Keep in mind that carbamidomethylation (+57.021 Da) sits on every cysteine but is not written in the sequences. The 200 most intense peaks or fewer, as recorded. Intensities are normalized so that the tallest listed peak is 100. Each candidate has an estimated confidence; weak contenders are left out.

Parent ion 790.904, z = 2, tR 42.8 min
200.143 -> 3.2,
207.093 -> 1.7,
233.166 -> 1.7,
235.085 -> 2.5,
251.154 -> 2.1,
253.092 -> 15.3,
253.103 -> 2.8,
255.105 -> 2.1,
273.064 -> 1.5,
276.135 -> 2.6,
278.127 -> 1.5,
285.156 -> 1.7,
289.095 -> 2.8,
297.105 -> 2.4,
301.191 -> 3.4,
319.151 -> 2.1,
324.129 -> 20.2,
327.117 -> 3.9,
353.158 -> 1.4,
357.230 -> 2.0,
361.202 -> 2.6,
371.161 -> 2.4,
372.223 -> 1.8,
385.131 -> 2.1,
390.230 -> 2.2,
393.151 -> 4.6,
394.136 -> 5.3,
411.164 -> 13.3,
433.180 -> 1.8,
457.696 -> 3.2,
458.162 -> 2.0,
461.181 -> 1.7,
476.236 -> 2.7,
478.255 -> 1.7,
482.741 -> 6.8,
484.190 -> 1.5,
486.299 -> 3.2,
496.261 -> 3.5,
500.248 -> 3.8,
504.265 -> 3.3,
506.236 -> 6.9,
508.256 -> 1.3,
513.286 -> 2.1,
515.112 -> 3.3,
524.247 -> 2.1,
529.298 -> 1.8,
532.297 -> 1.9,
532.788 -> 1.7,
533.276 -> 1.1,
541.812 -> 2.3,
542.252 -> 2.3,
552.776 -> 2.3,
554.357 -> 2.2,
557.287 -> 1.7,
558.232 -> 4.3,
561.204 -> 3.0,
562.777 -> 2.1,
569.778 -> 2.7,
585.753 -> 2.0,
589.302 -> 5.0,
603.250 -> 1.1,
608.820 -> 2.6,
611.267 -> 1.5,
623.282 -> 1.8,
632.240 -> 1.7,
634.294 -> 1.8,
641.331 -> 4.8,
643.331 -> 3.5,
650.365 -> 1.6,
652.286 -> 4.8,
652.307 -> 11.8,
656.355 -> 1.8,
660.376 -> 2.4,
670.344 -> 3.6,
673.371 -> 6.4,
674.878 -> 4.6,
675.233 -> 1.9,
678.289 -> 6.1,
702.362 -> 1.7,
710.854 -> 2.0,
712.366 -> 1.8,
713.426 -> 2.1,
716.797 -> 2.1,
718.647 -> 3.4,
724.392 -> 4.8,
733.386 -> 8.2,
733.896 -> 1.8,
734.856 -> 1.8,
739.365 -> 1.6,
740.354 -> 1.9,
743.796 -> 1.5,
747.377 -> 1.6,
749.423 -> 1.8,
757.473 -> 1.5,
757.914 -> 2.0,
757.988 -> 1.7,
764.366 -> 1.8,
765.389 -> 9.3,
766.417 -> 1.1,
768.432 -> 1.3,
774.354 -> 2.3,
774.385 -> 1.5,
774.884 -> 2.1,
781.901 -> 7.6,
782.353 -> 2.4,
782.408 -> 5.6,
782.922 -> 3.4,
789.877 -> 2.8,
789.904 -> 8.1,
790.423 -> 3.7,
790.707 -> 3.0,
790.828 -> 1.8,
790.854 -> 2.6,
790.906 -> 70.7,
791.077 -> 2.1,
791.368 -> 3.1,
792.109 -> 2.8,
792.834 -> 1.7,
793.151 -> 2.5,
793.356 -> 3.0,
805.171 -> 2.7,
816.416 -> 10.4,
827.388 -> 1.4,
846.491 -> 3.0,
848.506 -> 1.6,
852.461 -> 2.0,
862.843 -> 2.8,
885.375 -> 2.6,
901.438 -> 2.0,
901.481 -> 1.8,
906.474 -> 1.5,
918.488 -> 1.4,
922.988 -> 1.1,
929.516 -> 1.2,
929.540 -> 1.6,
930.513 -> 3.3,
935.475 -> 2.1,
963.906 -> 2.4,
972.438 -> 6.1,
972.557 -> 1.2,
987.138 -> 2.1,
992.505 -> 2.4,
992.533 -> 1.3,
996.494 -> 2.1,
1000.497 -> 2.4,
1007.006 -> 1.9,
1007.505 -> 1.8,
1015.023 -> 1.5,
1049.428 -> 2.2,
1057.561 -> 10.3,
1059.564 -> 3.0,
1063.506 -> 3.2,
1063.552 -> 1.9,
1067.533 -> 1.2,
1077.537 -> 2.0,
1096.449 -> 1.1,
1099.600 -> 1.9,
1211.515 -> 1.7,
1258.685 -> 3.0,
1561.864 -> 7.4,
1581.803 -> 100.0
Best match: DHASIQINIAEVDR [almost certain, 99%]
Modifications: none | Molecular formula: C66H109N21O24 | Calculated mass: 1579.7954 Da | Share of listed intensity explained: 34% | Cleavages seen: 9 of 13 | Order not fixed by the main ion series: N8-I9, E11-R14
Identified fragments:
790.906 prec++
324.129 b3
253.092 b2
411.164 b4
652.307 b6
816.416 y7
1057.561 y9
765.389 b7
733.386 y13++
781.901 prec-H2O++
506.236 b5-H2O
782.408 prec-H2O++ isotope
589.302 y5
724.392 y13-H2O++
393.151 b4-H2O
500.248 y4-H2O
235.085 b2-H2O
992.505 b9
524.247 b5
1063.552 b10
656.355 y12-NH3++
634.294 b6-H2O
747.377 b7-H2O
929.516 y8

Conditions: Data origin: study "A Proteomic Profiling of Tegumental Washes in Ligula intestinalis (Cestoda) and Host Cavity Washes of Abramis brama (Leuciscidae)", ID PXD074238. Conditions of this sample: extract: PBS wash with protease inhibitors. The proteins were cleaved with trypsin. Spectra were acquired on timsTOF Pro.